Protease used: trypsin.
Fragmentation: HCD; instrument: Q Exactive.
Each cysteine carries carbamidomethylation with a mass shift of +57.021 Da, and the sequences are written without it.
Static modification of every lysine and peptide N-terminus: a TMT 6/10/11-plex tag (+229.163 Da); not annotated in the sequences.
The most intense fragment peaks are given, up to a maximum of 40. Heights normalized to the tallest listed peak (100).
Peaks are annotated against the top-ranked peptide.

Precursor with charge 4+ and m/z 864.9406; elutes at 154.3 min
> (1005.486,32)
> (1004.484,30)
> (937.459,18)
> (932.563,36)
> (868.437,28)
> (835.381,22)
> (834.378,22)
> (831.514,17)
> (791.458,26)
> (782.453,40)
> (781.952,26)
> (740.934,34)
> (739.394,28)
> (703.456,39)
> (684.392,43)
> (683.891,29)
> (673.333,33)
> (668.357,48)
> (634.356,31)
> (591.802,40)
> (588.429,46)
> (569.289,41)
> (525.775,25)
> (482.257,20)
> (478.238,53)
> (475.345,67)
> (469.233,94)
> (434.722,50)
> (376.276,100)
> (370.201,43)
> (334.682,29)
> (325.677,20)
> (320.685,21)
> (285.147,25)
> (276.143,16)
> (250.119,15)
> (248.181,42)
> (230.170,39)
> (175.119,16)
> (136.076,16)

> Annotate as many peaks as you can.
376.28 = y1 | 475.35 = y2 | 588.43 = y3 | 703.46 = y4 | 831.51 = y5 | 932.56 = y6 | 482.26 = b2 | 569.29 = b3 | 285.15 = b3²⁺ | 668.36 = b4 | 334.68 = b4²⁺ | 739.39 = b5 | 370.20 = b5²⁺ | 868.44 = b6 | 434.72 = b6²⁺ | 478.24 = b7²⁺ | 591.80 = b9²⁺ | 673.33 = b10²⁺ | 276.14 = b3-H2O²⁺ | 325.68 = b4-H2O²⁺ | 937.46 = b7-H2O | 469.23 = b7-H2O²⁺ | 525.78 = b8-H2O²⁺ | 136.08 = imm. Y | 230.17 = cleaved tag

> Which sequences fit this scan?
DHSVAESLNYVASWNM[Oxidation]SM[Oxidation]LQTQDLVK
Posterior probability: 0.90

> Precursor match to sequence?
The calculated m/z is 864.9349, so the error is +6.5 ppm.

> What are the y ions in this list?
y1, y2, y3, y4, y5 and y6.

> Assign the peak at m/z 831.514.
The peak at m/z 831.514 is assigned to y5, which represents the last 5 residues (QDLVK), charge 1+.